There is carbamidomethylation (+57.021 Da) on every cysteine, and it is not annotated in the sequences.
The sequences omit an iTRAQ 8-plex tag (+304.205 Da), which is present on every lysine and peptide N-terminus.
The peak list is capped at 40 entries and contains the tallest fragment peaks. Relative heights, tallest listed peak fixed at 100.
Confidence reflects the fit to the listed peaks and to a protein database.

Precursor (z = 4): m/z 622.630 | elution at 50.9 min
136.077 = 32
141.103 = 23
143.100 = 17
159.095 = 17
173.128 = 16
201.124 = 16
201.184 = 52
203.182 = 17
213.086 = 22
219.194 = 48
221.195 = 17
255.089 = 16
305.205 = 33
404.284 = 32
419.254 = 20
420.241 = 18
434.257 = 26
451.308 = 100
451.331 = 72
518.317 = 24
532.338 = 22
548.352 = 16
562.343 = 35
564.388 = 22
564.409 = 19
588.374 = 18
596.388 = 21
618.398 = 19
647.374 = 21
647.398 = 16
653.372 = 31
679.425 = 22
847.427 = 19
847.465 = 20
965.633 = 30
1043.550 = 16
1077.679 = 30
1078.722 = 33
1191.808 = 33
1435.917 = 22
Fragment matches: b1 (420.241) | y1 (451.331) | y2 (564.409) | y3 (679.425) | b3 (965.633) | b4 (1078.722) | b5 (1191.808) | b7 (1435.917)
Putative peptide: DKLILPFMELDIK 99%
Chemical formula: C95[13C]21H195N24[15N]3O29S
Calculated mass: 2486.4950 Da
Share of listed intensity explained: 23%
Backbone bonds with an ion: 8 of 12
Protein match: Isocitrate dehydrogenase [NADP] (Ahy_A07g032256, A0A444YCA5)
Location: 30-42
Organism: Arachis hypogaea
Measured neutral mass: 2486.491 Da
Stretches of unproven order: K2-L3, P6-F7, M8-L10

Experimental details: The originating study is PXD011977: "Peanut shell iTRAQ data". The sample was prepared from Arachis hypogaea. Sample details: run type: fraction series; material: shell; extract: high-pH reversed-phase peptide fraction; itraq channels: mixed treatment conditions. Digestion was done with trypsin. Spectrometer: TripleTOF 5600.